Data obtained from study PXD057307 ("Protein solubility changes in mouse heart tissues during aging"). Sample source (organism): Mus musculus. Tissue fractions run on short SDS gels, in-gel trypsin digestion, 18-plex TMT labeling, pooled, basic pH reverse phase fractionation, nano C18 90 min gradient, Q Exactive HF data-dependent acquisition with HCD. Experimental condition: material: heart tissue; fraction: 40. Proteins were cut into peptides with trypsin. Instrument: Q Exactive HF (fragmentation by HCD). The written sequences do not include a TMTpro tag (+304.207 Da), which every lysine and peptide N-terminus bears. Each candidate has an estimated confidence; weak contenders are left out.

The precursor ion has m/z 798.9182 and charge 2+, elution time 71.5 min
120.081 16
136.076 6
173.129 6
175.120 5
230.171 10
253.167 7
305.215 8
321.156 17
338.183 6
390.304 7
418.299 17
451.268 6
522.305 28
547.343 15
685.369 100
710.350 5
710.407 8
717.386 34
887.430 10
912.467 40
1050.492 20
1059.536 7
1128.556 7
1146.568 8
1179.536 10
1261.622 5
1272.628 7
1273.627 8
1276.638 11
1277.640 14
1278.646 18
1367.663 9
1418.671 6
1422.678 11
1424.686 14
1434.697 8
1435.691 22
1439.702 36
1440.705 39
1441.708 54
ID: LEYSDFSIRY (0.99)
Chemical formula: C68[13C]7H110N14[15N]2O22
Intensity explained: 46%
Source protein: Acylphosphatase-2 (Acyp2, P56375)
Residues: 97-106
Species: Mus musculus
Observed mass: 1595.822 Da
Peak labels:
120.081 16 imm. F
136.076 6 imm. Y
173.129 6 unknown
175.120 5 unknown
230.171 10 unknown
253.167 7 unknown
305.215 8 tag ion
321.156 17 y2-NH3
338.183 6 y2
390.304 7 a1
418.299 17 b1
451.268 6 y3
522.305 28 unknown
547.343 15 b2
685.369 100 y5
710.350 5 unknown
710.407 8 b3
717.386 34 unknown
887.430 10 y7
912.467 40 b5
1050.492 20 y8
1059.536 7 b6
1128.556 7 b7-H2O
1146.568 8 b7
1179.536 10 y9
1261.622 5 unknown
1272.628 7 unknown
1273.627 8 unknown
1276.638 11 unknown
1277.640 14 unknown
1278.646 18 unknown
1367.663 9 unknown
1418.671 6 unknown
1422.678 11 unknown
1424.686 14 unknown
1434.697 8 unknown
1435.691 22 unknown
1439.702 36 unknown
1440.705 39 unknown
1441.708 54 unknown